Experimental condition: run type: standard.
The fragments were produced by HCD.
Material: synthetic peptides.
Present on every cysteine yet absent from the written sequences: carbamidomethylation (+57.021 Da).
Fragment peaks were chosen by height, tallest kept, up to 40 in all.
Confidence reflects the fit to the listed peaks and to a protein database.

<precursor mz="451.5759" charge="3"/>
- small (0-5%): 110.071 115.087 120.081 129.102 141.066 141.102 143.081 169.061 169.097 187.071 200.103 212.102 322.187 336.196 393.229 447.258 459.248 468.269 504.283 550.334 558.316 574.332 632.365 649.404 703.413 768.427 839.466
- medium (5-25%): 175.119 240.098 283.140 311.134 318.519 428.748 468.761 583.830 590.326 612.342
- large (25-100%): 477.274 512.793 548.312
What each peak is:
ion	m/z
y1 +R	175.119
y2 +F	322.187
y3 +H	459.248
y4 +V	558.316
y6^2+ +AR	393.229
y7^2+ +A	428.748
y8^2+ +P	477.274
y9^2+ +A	512.793
y10^2+ +A	548.312
y11^2+ +A	583.830
y12^2+ +G	612.342
b2 +EG	187.071
y6-NH3	768.427
y7-NH3	839.466
y8-NH3^2+	468.761
y9-NH3^2+	504.283
b2-H2O	169.061
b3-H2O	240.098
b4-H2O	311.134
int(AA-CO)	115.087
int(AP-CO)	141.102
int(AA)	143.081
int(AP)	169.097
int(GAA)	200.103
int(PAARVH)	632.365
imm(H)	110.071
imm(F)	120.081
Assignment: EGAAAPAARVHFR (secure, 99%)
Molecular formula: C59H93N21O16; Monoisotopic mass: 1351.7109 Da; Intensity explained: 83%; Backbone bonds with an ion: 11 of 12